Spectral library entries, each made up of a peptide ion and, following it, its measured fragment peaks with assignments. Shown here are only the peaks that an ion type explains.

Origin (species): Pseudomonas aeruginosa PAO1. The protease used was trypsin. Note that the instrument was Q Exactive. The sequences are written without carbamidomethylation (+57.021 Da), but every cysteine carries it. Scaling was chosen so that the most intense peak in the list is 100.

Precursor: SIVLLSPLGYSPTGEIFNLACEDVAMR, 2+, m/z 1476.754
300.19 (I=59) b3, 306.16 (I=6) y2, 326.24 (I=6) internal-IVL, 377.20 (I=8) y3, 395.26 (I=19) b4-H2O, 413.28 (I=57) b4, 476.27 (I=22) y4, 508.35 (I=5) b5-H2O
518.26 (I=9) internal-PLGYS, 526.36 (I=9) b5, 591.29 (I=7) y5, 595.38 (I=9) b6-H2O, 880.36 (I=21) y7, 951.40 (I=32) y8, 1064.49 (I=10) y9, 1170.55 (I=29) y21++
1178.53 (I=25) y10, 1325.60 (I=16) y11, 1438.68 (I=21) y12, 1624.73 (I=18) y14, 1822.84 (I=100) y16, 1909.89 (I=78) y17, 2072.91 (I=18) y18, 2129.96 (I=45) y19
2340.08 (I=91) y21, 2427.09 (I=43) y22
Confidence: 0.99

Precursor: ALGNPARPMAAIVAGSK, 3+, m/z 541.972
129.10 (I=14) y1-H2O, 147.11 (I=10) y1, 157.13 (I=69) a2, 185.13 (I=26) b2, 234.14 (I=8) y2, 291.17 (I=11) y3, 340.16 (I=10) internal-GNPA, 362.20 (I=15) y4
461.27 (I=10) y5, 634.86 (I=90) y13++, 691.89 (I=8) y14++, 711.39 (I=7) y15-H2O++, 720.39 (I=100) y15++, 944.52 (I=9) y10, 979.52 (I=7) b10, 1050.57 (I=12) b11
Confidence: 0.99

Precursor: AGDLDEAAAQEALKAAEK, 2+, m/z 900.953
129.10 (I=10) y1-H2O, 147.11 (I=20) y1, 229.12 (I=9) internal-DL, 244.09 (I=62) b3, 316.11 (I=10) internal-DEA, 329.18 (I=26) y3-H2O, 347.19 (I=36) y3, 418.23 (I=30) y4
454.19 (I=22) b5-H2O, 472.20 (I=34) b5, 546.32 (I=38) y5, 583.24 (I=11) b6-H2O, 601.25 (I=12) b6, 654.27 (I=11) b7-H2O, 659.41 (I=11) y6, 665.35 (I=9) y13++
672.28 (I=22) b7, 730.44 (I=29) y7, 743.32 (I=24) b8, 779.42 (I=9) y15++, 859.49 (I=38) y8, 891.96 (I=13) p-H2O++, 970.53 (I=12) y9-NH3, 987.55 (I=39) y9
1058.58 (I=100) y10, 1129.62 (I=93) y11, 1200.66 (I=68) y12, 1329.69 (I=42) y13, 1444.72 (I=26) y14, 1454.71 (I=10) b15
Confidence: 0.99

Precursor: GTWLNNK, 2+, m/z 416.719
74.06 (I=14) immonium T, 84.08 (I=29) immonium K-NH3, 86.10 (I=100) immonium L/I, 129.10 (I=46) y1-H2O, 131.08 (I=39) a2, 147.11 (I=13) y1, 159.08 (I=31) b2, 159.09 (I=77) immonium W
261.16 (I=12) y2, 327.14 (I=12) b3-H2O, 329.17 (I=39) y5-NH3++, 358.17 (I=9) y3-NH3, 375.20 (I=31) y3, 488.28 (I=40) y4, 674.36 (I=15) y5
Confidence: 0.99